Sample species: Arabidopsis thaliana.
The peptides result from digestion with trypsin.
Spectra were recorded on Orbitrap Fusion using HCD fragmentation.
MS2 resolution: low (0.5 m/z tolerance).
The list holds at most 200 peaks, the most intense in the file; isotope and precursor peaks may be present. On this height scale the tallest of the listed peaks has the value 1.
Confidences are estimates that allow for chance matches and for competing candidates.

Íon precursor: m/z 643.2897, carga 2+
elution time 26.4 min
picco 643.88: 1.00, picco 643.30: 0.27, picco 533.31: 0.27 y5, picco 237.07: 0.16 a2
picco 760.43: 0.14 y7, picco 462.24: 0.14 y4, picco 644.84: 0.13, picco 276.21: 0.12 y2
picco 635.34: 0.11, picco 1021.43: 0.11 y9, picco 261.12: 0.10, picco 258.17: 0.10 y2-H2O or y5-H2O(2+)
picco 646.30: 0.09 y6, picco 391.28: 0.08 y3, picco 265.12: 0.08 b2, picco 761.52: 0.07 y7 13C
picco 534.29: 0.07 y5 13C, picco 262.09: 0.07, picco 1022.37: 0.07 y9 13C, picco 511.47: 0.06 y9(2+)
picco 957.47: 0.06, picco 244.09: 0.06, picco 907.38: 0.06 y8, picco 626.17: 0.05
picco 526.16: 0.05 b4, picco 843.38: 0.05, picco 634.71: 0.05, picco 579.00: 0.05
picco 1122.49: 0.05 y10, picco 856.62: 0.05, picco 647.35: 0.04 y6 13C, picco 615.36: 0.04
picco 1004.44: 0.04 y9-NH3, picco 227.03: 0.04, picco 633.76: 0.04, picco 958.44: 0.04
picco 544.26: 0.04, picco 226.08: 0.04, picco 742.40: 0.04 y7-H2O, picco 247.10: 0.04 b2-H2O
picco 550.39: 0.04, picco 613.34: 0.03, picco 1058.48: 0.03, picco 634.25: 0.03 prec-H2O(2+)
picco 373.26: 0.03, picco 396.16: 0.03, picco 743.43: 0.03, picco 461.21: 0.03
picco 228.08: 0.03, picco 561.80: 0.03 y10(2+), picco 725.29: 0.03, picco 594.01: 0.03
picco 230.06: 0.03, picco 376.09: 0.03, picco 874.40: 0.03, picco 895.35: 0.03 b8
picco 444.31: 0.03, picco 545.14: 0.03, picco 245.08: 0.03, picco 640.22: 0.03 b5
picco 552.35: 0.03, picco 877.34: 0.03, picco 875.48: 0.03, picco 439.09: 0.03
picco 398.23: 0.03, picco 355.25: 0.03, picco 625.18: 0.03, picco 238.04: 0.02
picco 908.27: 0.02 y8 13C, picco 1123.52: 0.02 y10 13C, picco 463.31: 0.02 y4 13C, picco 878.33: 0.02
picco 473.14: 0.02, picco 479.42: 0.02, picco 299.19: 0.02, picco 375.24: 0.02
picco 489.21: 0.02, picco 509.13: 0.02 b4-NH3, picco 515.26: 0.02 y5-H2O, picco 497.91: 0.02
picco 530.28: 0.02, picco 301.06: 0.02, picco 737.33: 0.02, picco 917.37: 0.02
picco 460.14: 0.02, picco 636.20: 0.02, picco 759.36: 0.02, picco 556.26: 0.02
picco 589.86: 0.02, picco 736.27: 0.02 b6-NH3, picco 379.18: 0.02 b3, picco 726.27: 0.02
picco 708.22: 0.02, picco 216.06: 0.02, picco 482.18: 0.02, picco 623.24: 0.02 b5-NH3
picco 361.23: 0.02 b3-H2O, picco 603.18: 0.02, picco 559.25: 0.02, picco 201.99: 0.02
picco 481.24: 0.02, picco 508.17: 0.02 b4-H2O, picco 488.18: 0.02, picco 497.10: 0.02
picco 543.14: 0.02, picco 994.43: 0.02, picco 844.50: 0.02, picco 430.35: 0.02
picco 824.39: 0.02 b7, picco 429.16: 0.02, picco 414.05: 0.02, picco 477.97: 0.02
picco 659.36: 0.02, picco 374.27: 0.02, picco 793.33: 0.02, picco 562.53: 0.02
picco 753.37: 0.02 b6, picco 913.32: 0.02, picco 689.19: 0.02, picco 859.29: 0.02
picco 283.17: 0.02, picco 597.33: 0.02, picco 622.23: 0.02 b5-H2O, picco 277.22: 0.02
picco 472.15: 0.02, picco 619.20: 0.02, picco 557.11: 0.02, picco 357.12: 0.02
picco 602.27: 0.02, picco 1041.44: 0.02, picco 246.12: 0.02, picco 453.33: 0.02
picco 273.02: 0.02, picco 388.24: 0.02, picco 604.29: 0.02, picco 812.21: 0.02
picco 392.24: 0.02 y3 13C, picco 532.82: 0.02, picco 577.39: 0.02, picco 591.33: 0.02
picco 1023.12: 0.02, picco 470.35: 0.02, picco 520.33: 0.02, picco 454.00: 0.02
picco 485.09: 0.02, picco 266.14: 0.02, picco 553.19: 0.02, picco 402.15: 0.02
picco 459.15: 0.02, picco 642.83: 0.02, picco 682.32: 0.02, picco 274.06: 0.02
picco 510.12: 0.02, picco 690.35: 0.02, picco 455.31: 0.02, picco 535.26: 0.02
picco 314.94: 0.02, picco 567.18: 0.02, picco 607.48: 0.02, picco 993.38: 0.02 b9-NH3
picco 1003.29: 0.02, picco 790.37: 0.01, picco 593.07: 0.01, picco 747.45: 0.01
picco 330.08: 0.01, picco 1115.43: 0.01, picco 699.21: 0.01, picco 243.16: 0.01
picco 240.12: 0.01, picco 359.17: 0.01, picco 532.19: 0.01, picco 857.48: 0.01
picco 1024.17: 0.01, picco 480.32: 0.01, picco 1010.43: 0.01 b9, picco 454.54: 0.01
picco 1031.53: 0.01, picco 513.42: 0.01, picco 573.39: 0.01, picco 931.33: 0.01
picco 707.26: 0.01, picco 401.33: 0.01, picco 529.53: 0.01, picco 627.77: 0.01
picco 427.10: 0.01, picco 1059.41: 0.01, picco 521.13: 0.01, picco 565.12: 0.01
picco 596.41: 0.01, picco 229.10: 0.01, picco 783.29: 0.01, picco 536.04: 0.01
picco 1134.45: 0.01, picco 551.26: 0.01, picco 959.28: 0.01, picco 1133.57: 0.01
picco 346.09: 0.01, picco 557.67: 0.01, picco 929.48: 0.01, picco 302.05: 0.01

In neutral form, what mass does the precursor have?
1284.565 Da, from (m/z − 1.00728) × 2.

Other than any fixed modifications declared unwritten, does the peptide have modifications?
Yes, the peptide is modified: oxidation on M4.

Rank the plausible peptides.
#1 YTNM(ox)NIAADEK | very strong, 99%

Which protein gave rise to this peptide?
Pre-mRNA-splicing factor SLU7-B (SMP2, O23174), residues 120 to 130; the same sequence is also encoded elsewhere (other genes: 1).

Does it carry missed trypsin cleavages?
There are none.

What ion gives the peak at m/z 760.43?
The ion observed at m/z 760.43 is y7. It represents the last 7 residues (NIAADEK), charge 1+.

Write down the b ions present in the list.
b2, b3, b4, b5, b6, b7, b8 and b9.